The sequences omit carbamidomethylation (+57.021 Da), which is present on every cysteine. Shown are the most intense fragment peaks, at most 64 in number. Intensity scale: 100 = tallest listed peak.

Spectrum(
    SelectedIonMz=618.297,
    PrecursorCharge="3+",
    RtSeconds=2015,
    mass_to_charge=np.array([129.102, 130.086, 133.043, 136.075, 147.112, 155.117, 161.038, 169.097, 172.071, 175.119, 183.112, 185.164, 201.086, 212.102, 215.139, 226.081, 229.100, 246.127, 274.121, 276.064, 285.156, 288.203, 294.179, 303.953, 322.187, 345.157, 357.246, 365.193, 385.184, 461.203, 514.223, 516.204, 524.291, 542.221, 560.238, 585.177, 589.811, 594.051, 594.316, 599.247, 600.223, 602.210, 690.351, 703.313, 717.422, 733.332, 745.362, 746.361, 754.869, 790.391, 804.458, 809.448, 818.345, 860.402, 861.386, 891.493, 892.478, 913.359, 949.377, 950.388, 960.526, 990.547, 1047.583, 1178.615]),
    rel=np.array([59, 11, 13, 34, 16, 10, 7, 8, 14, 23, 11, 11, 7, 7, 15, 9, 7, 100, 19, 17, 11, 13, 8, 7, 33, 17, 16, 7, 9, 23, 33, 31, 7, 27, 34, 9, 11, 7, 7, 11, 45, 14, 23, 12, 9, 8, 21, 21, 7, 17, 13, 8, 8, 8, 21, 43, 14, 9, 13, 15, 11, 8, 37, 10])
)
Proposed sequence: CLAENSMGVSSTKAELR (confidence 0.90)
Molecular formula: C74H129N23O28S2 | Intensity explained: 35% | Bond coverage: 11 of 16 | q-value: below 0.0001 | Organism: Mus musculus | Order not fixed by the main ion series: C1-L2, N5-S6, T12-E15
Fragment matches:
- a1, 133.04
- y1, 175.12
- a2, 246.13
- b2, 274.12
- y2, 288.20
- b3, 345.16
- y10++, 524.29
- y11++, 589.81
- y13++, 690.35
- y6, 717.42
- y14-NH3++, 746.36
- y14++, 754.87
- y15++, 790.39
- y7, 804.46
- y8, 891.49
- y9, 990.55
- y10, 1047.58
- y11, 1178.62

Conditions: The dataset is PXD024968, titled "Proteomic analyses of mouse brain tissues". The biological material was derived from Mus musculus. Digestion was done with trypsin. MS/MS on Q Exactive HF, fragmentation by HCD.